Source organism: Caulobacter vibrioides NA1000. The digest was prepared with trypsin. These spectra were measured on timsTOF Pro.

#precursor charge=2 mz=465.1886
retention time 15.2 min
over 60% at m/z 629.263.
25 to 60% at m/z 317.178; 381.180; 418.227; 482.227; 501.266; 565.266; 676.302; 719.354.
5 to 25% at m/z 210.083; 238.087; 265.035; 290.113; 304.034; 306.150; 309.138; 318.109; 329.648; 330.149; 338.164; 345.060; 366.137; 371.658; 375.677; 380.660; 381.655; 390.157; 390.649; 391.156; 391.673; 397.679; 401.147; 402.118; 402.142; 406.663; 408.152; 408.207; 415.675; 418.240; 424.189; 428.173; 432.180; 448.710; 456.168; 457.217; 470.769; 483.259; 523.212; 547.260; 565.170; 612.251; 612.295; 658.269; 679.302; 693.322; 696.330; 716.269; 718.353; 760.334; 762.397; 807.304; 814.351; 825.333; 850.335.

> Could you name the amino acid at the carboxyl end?
Lysine, i.e. K.

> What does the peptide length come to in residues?
8 amino acid residues.

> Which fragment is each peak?
y5+ 629.263
y5-CH4SO+ 565.266
y3+ 381.180
y4+ 482.227
y4-CH4SO+ 418.227
y6-CH4SO+ 693.322
y7+ 814.351

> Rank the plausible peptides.
DGQM[+15.9949]TSM[+15.9949]K
Chance of being right: 0.99

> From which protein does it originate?
Thioredoxin (CCNA_03653, A0A0H3CDN9), residues 82 to 89.

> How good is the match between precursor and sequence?
Calc. m/z 465.1888, error -0.4 ppm.

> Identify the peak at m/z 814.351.
The signal at m/z 814.351 is annotated y7+: the last 7 residues (GQMTSMK), charge 1+.